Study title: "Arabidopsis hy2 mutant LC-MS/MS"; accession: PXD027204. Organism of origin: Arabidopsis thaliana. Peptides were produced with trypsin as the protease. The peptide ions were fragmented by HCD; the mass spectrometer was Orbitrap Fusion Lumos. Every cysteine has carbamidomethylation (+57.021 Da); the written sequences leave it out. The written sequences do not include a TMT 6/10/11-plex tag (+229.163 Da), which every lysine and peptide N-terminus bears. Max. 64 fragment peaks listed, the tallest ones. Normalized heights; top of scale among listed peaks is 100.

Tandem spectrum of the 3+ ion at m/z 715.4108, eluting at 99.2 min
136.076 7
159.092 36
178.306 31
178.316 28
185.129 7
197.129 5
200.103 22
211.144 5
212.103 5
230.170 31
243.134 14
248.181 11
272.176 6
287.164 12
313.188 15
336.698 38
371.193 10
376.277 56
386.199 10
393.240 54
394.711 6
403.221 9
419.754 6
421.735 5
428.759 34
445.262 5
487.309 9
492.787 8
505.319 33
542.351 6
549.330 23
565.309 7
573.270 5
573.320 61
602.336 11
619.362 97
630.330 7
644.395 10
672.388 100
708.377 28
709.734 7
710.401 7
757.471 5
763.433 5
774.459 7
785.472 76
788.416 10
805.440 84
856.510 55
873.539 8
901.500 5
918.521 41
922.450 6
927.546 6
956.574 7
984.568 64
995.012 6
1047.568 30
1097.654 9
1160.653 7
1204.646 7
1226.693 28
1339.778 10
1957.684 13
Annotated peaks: y1 +K = 376.277, y2 +E = 505.319, y3 +N = 619.362, y4 +W = 805.440, y4++ = 403.221, y5 +L = 918.521, y6 +E = 1047.568, y7 +L = 1160.653, b2 +TN = 445.262, b3 +Q = 573.320, b4 +V = 672.388, b5 +I = 785.472, b6 +A = 856.510, b7 +Q = 984.568, b8 +L = 1097.654, b9 +E = 1226.693, b10 +L = 1339.778, y2-H2O = 487.309, y3-NH3 = 602.336, y4-NH3 = 788.416, y4-NH3++ = 394.711, y5-NH3 = 901.500, a4 = 644.395, a7 = 956.574, p-NH3+++ = 709.734, int. IA = 185.129, int. AQ = 200.103, int. LE = 243.134, int. IAQ = 313.188, int. QLE = 371.193, imm. W = 159.092, tag ion = 230.170
Sequence: TNQVIAQLELWNEK
Confidence: 99%
PTMs: only the fixed ones; Monoisotopic mass: 2143.2043 Da; Share of listed intensity explained: 70%; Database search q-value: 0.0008; Specificity: one end was not made by the enzyme